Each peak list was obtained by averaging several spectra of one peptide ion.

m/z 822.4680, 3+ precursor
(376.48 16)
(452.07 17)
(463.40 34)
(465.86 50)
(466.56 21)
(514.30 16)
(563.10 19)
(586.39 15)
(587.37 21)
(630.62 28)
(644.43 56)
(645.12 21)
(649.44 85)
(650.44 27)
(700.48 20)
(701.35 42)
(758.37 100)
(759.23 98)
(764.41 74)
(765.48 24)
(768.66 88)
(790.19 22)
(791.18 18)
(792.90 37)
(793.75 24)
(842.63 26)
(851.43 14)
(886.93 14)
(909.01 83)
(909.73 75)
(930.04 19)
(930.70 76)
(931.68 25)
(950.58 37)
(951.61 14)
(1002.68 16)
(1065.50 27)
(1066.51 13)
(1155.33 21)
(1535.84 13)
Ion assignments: 376.48 = y1 | 463.40 = y2 | 649.44 = y3 | 764.41 = y4 | 950.58 = y6 | 1065.50 = y7 | 1535.84 = y11 | 768.66 = y11++ | 587.37 = b1 | 700.48 = b2 | 930.70 = b4 | 465.86 = b4++ | 514.30 = b5++ | 563.10 = b6++ | 644.43 = b7++ | 701.35 = b8++ | 758.37 = b9++ | 851.43 = b11++ | 909.01 = b12++ | 842.63 = b11-H2O++ | 650.44 = y3 M+1 | 765.48 = y4 M+1 | 931.68 = b4 M+1 | 951.61 = y6 M+1 | 1066.51 = y7 M+1
Rank 1: (tmt)-K(tmt)LTEPPYLDSVDWSK(tmt)
Confidence in the match: 99%
Elemental formula: C106[13C]12H184N21[15N]3O32

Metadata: Source species: Zea mays. Note that fragmentation was by CID. The fragment scans are low resolution (about ±0.5 m/z).